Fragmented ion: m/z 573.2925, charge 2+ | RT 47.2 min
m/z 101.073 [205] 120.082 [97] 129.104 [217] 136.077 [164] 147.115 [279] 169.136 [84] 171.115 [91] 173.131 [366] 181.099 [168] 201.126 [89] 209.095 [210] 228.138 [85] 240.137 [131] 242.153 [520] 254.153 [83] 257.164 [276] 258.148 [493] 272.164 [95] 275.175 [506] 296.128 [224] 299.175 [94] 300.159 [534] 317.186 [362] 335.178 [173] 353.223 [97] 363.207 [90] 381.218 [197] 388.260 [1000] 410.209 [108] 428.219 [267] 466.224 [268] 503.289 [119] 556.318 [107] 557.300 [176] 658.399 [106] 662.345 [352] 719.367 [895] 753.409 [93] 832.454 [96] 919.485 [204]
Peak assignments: 719.37 y7; 258.15 int(SLG); 662.35 y6; 147.12 y1; 466.22 y4; 296.13 b3-H2O; 129.10 y1-H2O; 209.10 b2-H2O; 919.49 y9; 335.18 y3; 240.14 int(SLG-H2O); 832.45 y8; 254.15 int(GPV)
Proposed peptides:
* EPSLGPVMGMK | high
Calculated mass: 1144.5621 Da
Bonds covered: 7 of 10
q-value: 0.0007
Order not fixed by the main ion series: E1-P2, P6-V7, G9-M10

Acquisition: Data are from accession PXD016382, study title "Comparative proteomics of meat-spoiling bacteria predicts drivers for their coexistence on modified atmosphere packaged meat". Recorded for this sample: material: bacterial cells; medium: meat simulation medium; time: exponential growth phase. The sample was digested using trypsin. MS instrument: Q Exactive HF-X | fragmentation: HCD.